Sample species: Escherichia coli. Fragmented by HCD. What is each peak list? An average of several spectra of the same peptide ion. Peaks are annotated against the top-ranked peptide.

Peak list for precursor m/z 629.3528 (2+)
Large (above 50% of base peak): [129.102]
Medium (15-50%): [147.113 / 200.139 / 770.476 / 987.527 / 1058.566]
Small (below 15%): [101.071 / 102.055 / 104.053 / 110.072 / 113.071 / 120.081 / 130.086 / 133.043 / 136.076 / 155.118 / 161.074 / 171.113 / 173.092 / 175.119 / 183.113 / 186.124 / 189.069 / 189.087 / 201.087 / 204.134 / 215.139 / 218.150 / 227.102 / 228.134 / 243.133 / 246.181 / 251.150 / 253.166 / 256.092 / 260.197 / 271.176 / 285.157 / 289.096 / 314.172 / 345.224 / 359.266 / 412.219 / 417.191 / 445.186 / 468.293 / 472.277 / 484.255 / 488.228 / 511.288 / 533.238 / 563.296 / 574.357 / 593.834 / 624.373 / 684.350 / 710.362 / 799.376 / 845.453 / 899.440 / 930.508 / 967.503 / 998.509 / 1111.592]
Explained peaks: 147.113 y1, 260.197 y2, 359.266 y3, 574.357 y5, 770.476 y7, 930.508 y8, 987.527 y9, 1058.566 y10, 593.834 y11++, 200.139 b2, 271.176 b3, 488.228 b5, 684.350 b7, 899.440 b9, 998.509 b10, 1111.592 b11, 129.102 y1-H2O, 130.086 y1-NH3, 183.113 b2-NH3, 253.166 b3-H2O, 228.134 internal-QV, 289.096 internal-AGC[Carbamidomethyl], 412.219 internal-PVSQ, 417.191 internal-KAGC[Carbamidomethyl], 511.288 internal-PVSQV, 624.373 internal-PVSQVL, 101.071 immonium Q, 133.043 immonium C(cam)
Peptide: AKAGC[Carbamidomethyl]PVSQVLK 99%
Chemical formula: C54H96N16O16S | Theoretical neutral mass: 1256.6911 Da | Explained intensity: 70% | Backbone bonds with an ion: 9 of 11